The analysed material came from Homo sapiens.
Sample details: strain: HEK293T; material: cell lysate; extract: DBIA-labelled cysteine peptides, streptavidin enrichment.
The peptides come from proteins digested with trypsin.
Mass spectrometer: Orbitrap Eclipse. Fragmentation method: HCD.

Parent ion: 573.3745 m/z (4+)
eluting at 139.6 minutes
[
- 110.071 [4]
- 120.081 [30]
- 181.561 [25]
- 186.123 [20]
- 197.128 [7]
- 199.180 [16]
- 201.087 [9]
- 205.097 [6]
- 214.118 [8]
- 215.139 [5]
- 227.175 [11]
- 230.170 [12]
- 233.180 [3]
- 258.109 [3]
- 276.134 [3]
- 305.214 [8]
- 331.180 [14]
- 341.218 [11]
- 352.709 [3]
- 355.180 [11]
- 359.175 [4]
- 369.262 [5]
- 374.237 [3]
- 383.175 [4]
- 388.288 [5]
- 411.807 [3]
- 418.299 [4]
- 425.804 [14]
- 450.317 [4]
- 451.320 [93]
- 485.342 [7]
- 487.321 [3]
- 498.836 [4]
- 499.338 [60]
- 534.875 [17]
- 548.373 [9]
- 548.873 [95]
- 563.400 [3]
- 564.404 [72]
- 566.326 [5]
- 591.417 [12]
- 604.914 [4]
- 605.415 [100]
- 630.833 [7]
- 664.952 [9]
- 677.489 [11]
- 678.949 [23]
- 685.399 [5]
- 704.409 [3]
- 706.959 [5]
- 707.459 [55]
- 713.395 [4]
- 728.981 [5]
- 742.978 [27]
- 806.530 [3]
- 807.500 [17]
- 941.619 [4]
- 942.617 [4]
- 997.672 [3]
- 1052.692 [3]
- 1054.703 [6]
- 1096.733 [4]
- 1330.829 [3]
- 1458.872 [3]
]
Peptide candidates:
1. [TMTpro]-K[TMTpro]LFVLFGAEILK[TMTpro] (confidence 99%)
Mods: a TMTpro tag on the N-terminus, a TMTpro tag on K1 and a TMTpro tag on K12 | Chemical formula: C93[13C]21H187N17[15N]6O24 | Calculated monoisotopic mass: 2289.4646 Da | Intensity explained: 71% | Bonds covered: 11 of 11 | Observed mass: 2289.469 Da | Order not shown by the fragments: none
Peak assignments: 120.081 = F immonium, 199.180 = internal-IL-CO, 201.087 = internal-AE, 205.097 = internal-FG, 227.175 = internal-IL, 258.109 = internal-GAE, 276.134 = internal-FGA, 305.214 = cleaved tag, 369.262 = b1++, 425.804 = b2++, 451.320 = y1, 499.338 = b3++, 548.873 = b4++, 564.404 = y2, 605.415 = b5++, 677.489 = y3, 678.949 = b6++, 707.459 = b7++, 742.978 = b8++, 806.530 = y4, 807.500 = b9++, 997.672 = b3, 1096.733 = b4